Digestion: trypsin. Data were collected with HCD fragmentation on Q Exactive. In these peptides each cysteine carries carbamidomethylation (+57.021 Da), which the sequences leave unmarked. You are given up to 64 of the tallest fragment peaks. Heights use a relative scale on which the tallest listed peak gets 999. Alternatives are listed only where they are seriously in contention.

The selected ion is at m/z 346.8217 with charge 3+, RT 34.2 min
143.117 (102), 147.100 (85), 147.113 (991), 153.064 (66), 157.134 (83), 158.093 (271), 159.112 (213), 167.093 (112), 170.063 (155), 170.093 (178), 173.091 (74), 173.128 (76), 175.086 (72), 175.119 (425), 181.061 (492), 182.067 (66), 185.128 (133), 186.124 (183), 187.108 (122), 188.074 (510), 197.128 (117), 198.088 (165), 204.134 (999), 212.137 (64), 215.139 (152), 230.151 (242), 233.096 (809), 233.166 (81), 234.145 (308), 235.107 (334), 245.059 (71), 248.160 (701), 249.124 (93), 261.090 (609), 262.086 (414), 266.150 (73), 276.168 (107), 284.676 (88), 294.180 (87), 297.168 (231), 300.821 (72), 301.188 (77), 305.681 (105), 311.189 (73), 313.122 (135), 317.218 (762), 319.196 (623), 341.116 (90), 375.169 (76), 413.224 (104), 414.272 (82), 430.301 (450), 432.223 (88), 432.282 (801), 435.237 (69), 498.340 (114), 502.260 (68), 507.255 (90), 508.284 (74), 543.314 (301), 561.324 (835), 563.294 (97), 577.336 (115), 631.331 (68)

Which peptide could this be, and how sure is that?
MEM[+15.9949]AFHTR (high)

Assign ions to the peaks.
158.093 [y1-NH3]; 175.119 [y1]; 233.096 [a2]; 261.090 [b2]; 276.168 [y2]; 413.224 [y3]; 631.331 [y5]

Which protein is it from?
Neurolysin, mitochondrial (Nln, P42676), residues 264 to 271.

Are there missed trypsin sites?
Zero missed sites.

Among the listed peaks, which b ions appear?
b2.

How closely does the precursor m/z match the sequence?
Calculated m/z 346.8214 implies an error of +1.0 ppm.